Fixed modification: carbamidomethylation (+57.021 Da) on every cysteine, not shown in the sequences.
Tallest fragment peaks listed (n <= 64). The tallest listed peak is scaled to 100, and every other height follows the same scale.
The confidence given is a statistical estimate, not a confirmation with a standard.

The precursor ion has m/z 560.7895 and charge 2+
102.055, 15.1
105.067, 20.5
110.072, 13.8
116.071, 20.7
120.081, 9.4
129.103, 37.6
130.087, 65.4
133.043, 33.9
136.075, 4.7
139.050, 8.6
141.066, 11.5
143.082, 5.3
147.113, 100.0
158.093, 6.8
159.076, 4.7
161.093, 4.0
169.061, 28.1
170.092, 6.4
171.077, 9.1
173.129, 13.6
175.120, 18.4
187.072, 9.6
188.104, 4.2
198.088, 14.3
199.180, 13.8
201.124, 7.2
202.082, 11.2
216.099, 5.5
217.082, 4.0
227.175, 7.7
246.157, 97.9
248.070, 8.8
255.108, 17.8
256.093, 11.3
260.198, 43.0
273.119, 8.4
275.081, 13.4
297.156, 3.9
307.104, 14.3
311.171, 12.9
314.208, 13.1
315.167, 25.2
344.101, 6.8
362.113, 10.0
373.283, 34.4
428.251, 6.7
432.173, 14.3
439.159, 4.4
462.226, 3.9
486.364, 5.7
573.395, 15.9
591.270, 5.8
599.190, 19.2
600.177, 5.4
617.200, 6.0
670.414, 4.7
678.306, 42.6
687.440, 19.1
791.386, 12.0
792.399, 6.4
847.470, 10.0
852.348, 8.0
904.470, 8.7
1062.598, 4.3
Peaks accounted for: a1 at 102.055; y1-H2O at 129.103; y1-NH3 at 130.087; immonium C(cam) at 133.043; y1 at 147.113; a2 at 159.076; b2-H2O at 169.061; b2 at 187.072; b3-H2O at 256.093; y2 at 260.198; NSI-H2O internal at 297.156; SIL internal at 314.208; NSI internal at 315.167; SCN-H2O internal at 344.101; SCN internal at 362.113; y3 at 373.283; NSIL internal at 428.251; y4 at 486.364; y5 at 573.395; b6-H2O at 617.200; y6-NH3 at 670.414; y6 at 687.440; y7 at 847.470
Best match: EGSCNSILIK, 0.99
Formula: C46H81N13O17S
Precursor mass error: +4.5 ppm

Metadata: Sample conditions: material: cell pellet. Proteins were digested with trypsin. MS instrument: Q Exactive.